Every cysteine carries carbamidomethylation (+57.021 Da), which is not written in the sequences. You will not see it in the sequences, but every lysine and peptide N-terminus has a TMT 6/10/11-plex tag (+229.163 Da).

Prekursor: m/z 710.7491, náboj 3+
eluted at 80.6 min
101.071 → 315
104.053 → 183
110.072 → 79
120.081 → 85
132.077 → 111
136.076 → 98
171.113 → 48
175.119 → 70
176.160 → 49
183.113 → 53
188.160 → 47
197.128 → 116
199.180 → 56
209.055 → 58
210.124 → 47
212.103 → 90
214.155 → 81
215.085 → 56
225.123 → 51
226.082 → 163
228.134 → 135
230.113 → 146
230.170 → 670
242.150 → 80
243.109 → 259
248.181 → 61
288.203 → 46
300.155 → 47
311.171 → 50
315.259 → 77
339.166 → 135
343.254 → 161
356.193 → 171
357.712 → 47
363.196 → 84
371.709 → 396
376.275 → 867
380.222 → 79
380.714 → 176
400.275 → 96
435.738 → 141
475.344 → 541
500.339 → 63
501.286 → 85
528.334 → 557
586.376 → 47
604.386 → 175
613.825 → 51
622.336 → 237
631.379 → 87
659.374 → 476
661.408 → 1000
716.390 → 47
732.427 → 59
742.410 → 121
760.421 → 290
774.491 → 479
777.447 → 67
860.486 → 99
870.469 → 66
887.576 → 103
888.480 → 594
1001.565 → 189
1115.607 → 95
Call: LGQMTQLNQLLGEVK
Confidence in the match: high
Also possible: nothing close
Modifications: only the fixed ones
Theoretical neutral mass: 2129.2284 Da
Precursor error: -1.4 ppm
Intensity explained: 75%
Bonds covered: 14 of 14
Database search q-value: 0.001
Protein's organism: Homo sapiens
Precursor neutral mass: 2129.225 Da
Residues whose order the peaks leave open: none
Explained peaks: 101.071 Q immonium, 104.053 M immonium, 171.113 LG internal, 212.103 TQ-18 internal, 214.155 QL-28 internal, 228.134 LN internal, 230.113 TQ internal, 230.170 whole tag, 242.150 QL internal, 243.109 NQ internal, 300.155 LGE internal, 315.259 a1, 343.254 b1, 356.193 QLN internal, 376.275 y1, 400.275 b2, 475.344 y2, 500.339 a3, 528.334 b3, 586.376 y3-18, 604.386 y3, 631.379 a4, 659.374 b4, 661.408 y4, 732.427 a5, 742.410 b5-18, 760.421 b5, 774.491 y5, 860.486 a6, 870.469 b6-18, 887.576 y6, 888.480 b6, 1001.565 b7, 1115.607 b8

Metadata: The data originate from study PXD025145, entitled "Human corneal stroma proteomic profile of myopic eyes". Origin (species): Homo sapiens. The sample: run type: fraction series; material: corneal stroma tissue (surgical lenticule); clinical group: myopia; tmt channels: low myopia (3 pools) and high myopia (3 pools); fraction: fraction 14. The protein sample was treated with trypsin for digestion. Tandem mass spectra were obtained on Q Exactive by means of HCD fragmentation.